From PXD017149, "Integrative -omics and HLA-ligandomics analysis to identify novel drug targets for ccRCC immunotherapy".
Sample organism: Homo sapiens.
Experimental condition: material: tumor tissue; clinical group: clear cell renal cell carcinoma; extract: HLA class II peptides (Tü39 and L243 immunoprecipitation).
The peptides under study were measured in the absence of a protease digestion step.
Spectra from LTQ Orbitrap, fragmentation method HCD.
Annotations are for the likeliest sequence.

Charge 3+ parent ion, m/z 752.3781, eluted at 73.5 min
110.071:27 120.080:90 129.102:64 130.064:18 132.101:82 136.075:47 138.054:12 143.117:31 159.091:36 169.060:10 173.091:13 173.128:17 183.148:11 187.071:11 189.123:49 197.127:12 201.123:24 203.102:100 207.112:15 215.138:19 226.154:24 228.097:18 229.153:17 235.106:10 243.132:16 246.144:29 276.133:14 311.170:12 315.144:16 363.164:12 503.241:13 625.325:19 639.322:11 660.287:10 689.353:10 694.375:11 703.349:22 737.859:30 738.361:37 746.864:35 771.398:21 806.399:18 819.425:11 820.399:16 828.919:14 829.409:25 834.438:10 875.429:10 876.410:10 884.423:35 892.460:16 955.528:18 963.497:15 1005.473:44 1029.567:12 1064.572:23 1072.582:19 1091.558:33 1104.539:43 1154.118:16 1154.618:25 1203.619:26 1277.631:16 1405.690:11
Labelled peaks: imm(F) 120.080, y1 132.101, y2 189.123, b13-H2O²⁺ isotope 738.361, imm(W) 159.091, b15²⁺ 884.423, b13²⁺ 746.864, b10 1091.558, b13-H2O²⁺ 737.859, y3 246.144, b12²⁺ 703.349, b14²⁺ 820.399, b8 892.460, b11 1277.631, b9 963.497, internal QSF 363.164, b11²⁺ 639.322, b12 1405.690, b8-NH3 875.429
Suggested sequence: [Gln->pyro-Glu]-QDPKGNRIAQWQSFQLEGGL
ID confidence: 0.99
Calculated monoisotopic mass: 2254.1131 Da
Matched intensity: 38%
Bond coverage: 11 of 19
Protein: Alpha-2-macroglobulin (A2M, P01023)
Location: 168-187
Organism: Homo sapiens
Neutral mass: 2254.112 Da